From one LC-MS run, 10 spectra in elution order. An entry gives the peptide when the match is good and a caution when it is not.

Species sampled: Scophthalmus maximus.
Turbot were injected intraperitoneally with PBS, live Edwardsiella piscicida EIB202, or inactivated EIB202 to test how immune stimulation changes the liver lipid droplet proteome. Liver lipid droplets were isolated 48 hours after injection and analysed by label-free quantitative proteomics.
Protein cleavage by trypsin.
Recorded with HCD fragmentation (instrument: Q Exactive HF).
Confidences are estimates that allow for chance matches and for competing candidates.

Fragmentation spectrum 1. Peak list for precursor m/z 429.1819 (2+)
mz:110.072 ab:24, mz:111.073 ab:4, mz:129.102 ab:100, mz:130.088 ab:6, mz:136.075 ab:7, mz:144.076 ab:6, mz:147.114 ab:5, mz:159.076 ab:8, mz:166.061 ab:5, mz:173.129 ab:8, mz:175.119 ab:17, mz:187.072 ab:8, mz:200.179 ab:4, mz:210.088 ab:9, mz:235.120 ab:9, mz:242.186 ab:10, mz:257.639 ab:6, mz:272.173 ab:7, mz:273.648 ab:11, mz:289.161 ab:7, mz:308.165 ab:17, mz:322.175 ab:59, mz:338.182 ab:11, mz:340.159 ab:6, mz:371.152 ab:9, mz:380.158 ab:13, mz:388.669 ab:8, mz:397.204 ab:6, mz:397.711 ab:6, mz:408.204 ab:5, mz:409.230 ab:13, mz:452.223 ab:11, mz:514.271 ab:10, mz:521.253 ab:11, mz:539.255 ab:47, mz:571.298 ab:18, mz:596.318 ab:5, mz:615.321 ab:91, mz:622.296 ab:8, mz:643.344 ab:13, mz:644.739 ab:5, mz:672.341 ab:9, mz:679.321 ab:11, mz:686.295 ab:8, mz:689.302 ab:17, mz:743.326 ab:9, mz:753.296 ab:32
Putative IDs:
1) NGM[Oxidation]SNYR [high]
Assigned peaks:
539.255 y4
175.119 y1
452.223 y3
338.182 y2
521.253 y4-H2O
679.321 y6-CH4SO
743.326 y6
686.295 y5
622.296 y5-CH4SO
136.075 immonium Y
144.076 a2
Apparently also in the isolation window: GETGPQGGR, 2+, precursor 429.71. Ions: b2 187.072, y3 289.161, y5 514.271, y6 571.298, y7 672.341

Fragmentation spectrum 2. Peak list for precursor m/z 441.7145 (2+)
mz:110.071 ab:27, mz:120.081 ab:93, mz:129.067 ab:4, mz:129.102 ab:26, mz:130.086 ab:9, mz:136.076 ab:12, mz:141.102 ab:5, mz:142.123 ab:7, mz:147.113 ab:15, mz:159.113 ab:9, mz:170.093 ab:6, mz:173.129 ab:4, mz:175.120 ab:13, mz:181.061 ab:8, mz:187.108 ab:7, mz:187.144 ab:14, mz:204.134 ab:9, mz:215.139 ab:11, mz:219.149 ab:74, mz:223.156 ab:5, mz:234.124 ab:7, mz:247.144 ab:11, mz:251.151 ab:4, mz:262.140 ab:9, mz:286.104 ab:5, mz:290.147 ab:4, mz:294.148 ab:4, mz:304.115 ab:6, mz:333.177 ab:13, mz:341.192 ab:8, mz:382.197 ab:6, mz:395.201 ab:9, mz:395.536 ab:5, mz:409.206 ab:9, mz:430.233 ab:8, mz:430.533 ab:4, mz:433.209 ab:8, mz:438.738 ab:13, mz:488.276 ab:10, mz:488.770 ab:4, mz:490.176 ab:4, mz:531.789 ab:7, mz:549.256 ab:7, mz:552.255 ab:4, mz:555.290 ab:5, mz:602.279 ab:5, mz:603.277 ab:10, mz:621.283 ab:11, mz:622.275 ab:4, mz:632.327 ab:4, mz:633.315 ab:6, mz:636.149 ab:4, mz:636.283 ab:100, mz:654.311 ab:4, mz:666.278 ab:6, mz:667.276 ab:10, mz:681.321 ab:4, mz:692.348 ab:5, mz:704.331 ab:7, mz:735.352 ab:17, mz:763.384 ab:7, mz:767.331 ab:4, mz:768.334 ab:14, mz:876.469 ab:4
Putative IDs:
1) FVSSEADK [high]
Assigned peaks:
636.283 y6
120.081 immonium F
219.149 a2
129.102 y1-H2O
735.352 y7
147.113 y1
333.177 y3
247.144 b2
621.283 b6
603.277 b6-H2O
262.140 y2
130.086 y1-NH3
159.113 int(VS-CO)
549.256 y5
187.108 int(VS)
304.115 int(SSE)
286.104 int(SSE-H2O)

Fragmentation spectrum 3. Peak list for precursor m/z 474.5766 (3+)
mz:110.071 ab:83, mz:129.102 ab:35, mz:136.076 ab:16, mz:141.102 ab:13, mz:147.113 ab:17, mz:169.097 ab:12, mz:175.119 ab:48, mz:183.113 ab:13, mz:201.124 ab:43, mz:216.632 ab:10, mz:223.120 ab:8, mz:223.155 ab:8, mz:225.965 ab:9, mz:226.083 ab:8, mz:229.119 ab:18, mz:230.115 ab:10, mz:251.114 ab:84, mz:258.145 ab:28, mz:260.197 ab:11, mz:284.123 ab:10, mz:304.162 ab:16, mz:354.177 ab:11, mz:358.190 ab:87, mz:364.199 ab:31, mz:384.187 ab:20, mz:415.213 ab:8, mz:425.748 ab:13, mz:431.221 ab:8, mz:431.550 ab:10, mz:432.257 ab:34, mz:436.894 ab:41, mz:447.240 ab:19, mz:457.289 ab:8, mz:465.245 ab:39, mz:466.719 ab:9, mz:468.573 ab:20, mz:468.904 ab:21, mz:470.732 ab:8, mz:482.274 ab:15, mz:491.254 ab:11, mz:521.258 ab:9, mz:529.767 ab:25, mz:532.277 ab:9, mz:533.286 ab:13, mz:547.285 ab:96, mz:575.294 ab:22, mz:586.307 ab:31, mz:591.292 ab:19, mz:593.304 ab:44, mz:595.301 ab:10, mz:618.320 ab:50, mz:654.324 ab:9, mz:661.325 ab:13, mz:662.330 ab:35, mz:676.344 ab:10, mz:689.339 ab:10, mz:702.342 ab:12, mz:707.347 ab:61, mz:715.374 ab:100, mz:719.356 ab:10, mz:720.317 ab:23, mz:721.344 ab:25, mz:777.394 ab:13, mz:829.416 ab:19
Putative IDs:
1) [Acetyl]-AHLTQNPADKER [high]
Assigned peaks:
715.374 y6
547.285 y4
358.190 y6++
251.114 b2
110.071 immonium H
707.347 b6
618.320 y5
175.119 y1
593.304 b5
436.894 y11+++
465.245 b4
432.257 y3
586.307 y10++
364.199 b3
258.145 int(KE)
529.767 y9++
575.294 b5-H2O
468.904 prec-NH3+++
468.573 prec-H2O+++
447.240 b4-H2O
829.416 y7
304.162 y2
141.102 int(PA-CO)
169.097 int(PA)
354.177 b6++
216.632 y3++
284.123 int(PAD)
230.115 int(TQ)
689.339 b6-H2O
223.120 a2
415.213 y7++
470.732 y8-NH3++

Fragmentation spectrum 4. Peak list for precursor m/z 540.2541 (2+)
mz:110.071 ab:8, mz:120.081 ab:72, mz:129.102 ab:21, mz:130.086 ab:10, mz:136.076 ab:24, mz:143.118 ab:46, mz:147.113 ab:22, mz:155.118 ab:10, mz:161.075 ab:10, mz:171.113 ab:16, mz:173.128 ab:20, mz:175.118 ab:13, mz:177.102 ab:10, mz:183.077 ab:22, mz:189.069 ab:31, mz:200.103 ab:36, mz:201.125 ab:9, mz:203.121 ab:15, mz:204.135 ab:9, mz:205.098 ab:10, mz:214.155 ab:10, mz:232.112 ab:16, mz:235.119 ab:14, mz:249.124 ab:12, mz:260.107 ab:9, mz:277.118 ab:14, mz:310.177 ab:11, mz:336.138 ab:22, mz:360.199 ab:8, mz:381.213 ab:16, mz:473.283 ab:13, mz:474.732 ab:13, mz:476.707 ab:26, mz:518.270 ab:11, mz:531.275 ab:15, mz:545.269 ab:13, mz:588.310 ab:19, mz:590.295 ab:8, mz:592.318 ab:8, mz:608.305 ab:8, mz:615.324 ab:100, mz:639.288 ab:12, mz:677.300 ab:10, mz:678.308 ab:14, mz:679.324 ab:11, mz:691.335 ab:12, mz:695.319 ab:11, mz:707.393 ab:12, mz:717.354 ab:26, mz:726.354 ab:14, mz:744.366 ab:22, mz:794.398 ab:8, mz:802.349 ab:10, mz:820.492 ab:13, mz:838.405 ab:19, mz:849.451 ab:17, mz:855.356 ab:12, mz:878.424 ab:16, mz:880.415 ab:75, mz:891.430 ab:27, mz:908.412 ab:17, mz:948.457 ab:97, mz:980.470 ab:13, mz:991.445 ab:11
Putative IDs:
1) MGFEPHAYK [high]
Assigned peaks:
615.324 y5
948.457 y8
120.081 immonium F
189.069 b2
891.430 y7
136.076 immonium Y
147.113 y1
336.138 b3
744.366 y6
129.102 y1-H2O
381.213 y3
235.119 int(PH)
726.354 y6-H2O
277.118 int(FE)
474.732 y8++
249.124 int(FE-CO)
518.270 y4
310.177 y2
161.075 a2
177.102 int(GF-CO)
130.086 y1-NH3
205.098 int(GF)
110.071 immonium H
Apparently also in the isolation window: AQYEDIANR, 2+, precursor 540.26. Ions: y1 175.118, b2 200.103, y3 360.199, y4 473.283, y5 588.310, y6 717.354, y7 880.415

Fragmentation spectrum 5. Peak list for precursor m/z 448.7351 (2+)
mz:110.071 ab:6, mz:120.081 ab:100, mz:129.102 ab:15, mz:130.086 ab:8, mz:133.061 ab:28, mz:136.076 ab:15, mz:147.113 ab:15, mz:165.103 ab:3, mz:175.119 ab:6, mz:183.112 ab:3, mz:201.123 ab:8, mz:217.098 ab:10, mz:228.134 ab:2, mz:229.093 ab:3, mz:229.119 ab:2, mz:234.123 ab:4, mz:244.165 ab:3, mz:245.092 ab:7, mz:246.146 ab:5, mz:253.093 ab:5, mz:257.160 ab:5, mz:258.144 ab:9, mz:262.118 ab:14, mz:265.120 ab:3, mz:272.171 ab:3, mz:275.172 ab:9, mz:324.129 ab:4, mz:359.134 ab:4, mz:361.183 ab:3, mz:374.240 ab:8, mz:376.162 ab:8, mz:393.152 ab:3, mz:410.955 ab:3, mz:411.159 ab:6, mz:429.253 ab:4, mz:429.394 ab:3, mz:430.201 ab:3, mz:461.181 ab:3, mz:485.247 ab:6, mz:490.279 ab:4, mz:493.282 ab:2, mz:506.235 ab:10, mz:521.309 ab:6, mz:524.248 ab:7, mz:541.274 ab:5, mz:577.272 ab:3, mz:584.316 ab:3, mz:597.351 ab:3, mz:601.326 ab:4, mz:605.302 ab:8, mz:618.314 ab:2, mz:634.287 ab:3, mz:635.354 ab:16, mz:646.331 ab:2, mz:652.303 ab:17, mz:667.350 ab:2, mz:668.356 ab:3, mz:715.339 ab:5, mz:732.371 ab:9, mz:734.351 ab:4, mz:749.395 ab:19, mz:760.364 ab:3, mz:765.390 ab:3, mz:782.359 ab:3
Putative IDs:
1) FNNFVQK [high]
Assigned peaks:
120.081 immonium F
749.395 y6
635.354 y5
129.102 y1-H2O
147.113 y1
262.118 b2
258.144 y2-NH3
275.172 y2
732.371 y6-NH3
376.162 b3
130.086 y1-NH3
374.240 y3
245.092 b2-NH3
521.309 y4
257.160 y2-H2O
234.123 a2
359.134 b3-NH3
229.093 int(NN)
228.134 int(VQ)

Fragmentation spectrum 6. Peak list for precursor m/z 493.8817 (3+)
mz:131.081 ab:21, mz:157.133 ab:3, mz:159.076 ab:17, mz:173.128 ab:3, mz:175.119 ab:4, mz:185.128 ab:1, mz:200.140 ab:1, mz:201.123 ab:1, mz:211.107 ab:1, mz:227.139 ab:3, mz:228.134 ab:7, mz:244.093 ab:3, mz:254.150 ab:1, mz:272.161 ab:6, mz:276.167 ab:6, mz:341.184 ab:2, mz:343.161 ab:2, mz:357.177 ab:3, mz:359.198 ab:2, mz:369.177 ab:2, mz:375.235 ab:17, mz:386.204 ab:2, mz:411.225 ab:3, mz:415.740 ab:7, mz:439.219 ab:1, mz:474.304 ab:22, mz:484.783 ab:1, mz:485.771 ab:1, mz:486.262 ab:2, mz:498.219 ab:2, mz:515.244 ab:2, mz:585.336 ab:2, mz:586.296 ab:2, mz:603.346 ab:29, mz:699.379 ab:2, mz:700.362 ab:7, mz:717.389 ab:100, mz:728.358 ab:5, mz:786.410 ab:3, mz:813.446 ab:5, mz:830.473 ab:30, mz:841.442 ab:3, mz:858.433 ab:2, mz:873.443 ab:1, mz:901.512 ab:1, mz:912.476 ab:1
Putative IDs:
1) HEEYLSTGPMC[Carbamidomethyl]R [low]
Assigned peaks:
175.119 y1
Apparently also in the isolation window: SAINEVVTR, 2+, precursor 494.77. Ions: b2 159.076, b3 272.161, y2 276.167, y3 375.235, b4 386.204, y4 474.304, b5 515.244, y5 603.346, y6 717.389, y7 830.473, y8 901.512

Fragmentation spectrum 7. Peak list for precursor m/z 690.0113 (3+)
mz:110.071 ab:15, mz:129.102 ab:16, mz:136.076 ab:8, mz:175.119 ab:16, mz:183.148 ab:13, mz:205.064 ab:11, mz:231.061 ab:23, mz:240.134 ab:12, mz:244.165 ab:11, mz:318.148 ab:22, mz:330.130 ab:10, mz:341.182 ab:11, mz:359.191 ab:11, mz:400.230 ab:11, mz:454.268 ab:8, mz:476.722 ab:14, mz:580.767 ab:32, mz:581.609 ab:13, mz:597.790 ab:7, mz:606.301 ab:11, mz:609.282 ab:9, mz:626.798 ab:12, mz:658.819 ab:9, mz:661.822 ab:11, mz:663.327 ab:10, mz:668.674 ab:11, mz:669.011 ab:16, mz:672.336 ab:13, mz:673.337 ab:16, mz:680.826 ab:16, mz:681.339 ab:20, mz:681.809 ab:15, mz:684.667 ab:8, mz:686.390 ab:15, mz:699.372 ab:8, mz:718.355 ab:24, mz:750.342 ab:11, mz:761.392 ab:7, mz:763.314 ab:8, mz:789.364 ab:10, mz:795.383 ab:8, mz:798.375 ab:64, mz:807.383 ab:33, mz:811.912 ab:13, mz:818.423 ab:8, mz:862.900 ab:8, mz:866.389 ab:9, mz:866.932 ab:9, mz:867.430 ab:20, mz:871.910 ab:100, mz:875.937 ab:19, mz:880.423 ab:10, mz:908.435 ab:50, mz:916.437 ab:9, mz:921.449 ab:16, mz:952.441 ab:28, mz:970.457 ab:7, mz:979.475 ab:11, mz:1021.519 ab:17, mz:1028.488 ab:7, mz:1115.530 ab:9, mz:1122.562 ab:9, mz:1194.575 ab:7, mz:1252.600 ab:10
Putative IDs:
1) M[Oxidation]GIQTVAVHSDVDSSAVHAK [fairly high]
Assigned peaks:
952.441 b19-H2O++
318.148 b3
867.430 y17-NH3++
875.937 y17++
129.102 y1-H2O
669.011 prec-CH4SO+++ isotope
110.071 immonium H
811.912 y16++
626.798 y12++
341.182 y7-H2O++
668.674 prec-CH4SO+++
205.064 b2
1252.600 y12
330.130 int(DVD)
866.932 y17-H2O++
1115.530 y11
699.372 y7
1028.488 y10
761.392 y15++

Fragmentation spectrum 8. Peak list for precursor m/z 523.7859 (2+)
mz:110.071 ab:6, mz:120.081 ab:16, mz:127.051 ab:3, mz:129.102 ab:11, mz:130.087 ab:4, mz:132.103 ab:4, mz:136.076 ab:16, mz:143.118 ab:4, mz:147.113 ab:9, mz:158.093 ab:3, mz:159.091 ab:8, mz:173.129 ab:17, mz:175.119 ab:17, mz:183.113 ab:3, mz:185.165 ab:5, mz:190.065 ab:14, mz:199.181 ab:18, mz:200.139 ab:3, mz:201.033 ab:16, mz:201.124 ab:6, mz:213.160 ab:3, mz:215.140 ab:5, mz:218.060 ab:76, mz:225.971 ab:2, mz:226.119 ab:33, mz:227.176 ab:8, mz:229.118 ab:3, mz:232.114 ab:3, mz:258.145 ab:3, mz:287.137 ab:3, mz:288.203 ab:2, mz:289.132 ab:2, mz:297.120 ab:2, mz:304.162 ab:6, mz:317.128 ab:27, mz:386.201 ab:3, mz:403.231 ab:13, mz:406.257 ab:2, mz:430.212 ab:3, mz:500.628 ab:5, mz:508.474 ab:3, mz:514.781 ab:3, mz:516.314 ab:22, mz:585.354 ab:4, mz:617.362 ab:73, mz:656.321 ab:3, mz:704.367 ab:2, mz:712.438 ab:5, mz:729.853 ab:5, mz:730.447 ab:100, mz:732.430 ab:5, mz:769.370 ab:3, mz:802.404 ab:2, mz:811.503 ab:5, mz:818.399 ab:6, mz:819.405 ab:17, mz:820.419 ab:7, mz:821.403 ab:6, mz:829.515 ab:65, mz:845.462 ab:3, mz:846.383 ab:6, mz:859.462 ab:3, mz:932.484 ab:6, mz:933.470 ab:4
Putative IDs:
1) GC[Carbamidomethyl]VLTLVER [high]
Assigned peaks:
730.447 y6
218.060 b2
617.362 y5
829.515 y7
317.128 b3
516.314 y4
175.119 y1
190.065 a2
403.231 y3
201.124 int(VE-CO)
304.162 y2
712.438 y6-H2O
185.165 int(VL-CO)
215.140 int(LT)
811.503 y7-H2O
430.212 b4
229.118 int(VE)
213.160 int(VL)
514.781 prec-H2O++
158.093 y1-NH3
287.137 y2-NH3
386.201 y3-NH3
406.257 y7-H2O++
289.132 a3

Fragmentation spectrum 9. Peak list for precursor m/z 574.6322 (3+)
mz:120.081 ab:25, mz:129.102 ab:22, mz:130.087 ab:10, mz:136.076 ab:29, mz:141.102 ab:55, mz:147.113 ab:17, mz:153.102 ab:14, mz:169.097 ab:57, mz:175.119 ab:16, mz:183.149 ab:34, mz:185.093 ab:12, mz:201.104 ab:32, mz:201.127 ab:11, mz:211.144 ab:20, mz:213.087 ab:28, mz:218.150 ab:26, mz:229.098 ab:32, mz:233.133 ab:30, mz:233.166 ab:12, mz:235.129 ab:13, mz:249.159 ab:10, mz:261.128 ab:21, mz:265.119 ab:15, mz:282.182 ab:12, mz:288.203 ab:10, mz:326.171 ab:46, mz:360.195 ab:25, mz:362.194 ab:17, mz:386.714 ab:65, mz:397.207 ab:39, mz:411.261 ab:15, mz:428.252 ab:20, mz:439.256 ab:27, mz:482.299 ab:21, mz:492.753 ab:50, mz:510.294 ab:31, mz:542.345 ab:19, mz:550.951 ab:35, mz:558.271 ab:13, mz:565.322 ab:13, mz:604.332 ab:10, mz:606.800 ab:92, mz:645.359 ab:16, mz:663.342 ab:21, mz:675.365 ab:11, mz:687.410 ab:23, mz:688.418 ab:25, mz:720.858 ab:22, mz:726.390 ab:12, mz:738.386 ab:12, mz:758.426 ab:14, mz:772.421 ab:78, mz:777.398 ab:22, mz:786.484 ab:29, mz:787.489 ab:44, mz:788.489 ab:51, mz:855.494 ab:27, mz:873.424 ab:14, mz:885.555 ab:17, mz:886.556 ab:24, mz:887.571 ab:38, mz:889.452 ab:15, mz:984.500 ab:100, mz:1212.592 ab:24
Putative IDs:
1) APLDIPMPDPAKEEAK [high]
Assigned peaks:
984.500 y9
606.800 y11++
772.421 y7
386.714 y7++
169.097 b2
141.102 a2
492.753 y9++
326.171 int(PLD)
397.207 b4
550.951 y15+++
183.149 int(PL-CO)
510.294 b5
213.087 int(PD)
439.256 int(PLDI)
218.150 y2
1212.592 y11
777.398 y14++
129.102 y1-H2O
720.858 y13++
663.342 y12++
482.299 a5
211.144 int(PL)
147.113 y1
558.271 y10++
738.386 b7
282.182 b3
185.093 int(PD-CO)
675.365 y6
604.332 y5
130.087 y1-NH3

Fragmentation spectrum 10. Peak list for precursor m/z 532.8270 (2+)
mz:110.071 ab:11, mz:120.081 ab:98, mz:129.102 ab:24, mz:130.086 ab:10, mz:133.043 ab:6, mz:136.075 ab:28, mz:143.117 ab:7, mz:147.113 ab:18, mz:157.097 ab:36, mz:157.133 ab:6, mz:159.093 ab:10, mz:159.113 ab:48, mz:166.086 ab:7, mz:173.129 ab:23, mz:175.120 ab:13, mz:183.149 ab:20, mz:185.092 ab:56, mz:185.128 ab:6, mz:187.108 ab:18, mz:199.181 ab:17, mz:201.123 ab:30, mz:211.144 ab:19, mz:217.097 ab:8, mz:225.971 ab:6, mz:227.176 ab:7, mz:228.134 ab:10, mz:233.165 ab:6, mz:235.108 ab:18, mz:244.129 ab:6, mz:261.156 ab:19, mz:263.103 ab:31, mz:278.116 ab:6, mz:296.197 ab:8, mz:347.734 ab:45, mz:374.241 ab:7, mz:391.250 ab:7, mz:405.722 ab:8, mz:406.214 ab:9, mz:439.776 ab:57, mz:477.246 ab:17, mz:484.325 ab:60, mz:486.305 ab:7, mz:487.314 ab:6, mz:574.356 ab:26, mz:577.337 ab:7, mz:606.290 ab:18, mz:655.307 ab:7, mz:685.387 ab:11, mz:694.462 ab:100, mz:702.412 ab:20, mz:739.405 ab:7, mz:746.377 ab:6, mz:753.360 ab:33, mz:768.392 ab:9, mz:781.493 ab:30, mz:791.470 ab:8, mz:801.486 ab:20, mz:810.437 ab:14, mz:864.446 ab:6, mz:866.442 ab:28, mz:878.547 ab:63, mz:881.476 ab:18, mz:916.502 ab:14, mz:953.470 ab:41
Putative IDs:
1) SVPSPIPVLR [high]
Assigned peaks:
694.462 y6
878.547 y8
484.325 y4
439.776 y8++
159.113 a2
347.734 y6++
781.493 y7
187.108 b2
175.120 y1
391.250 y7++
Apparently also in the isolation window: ISLFEAMQK, 2+, precursor 533.78. Ions: y1 147.113, b2 201.123, y3 406.214, y4 477.246, y5 606.290, y6 753.360, y7 866.442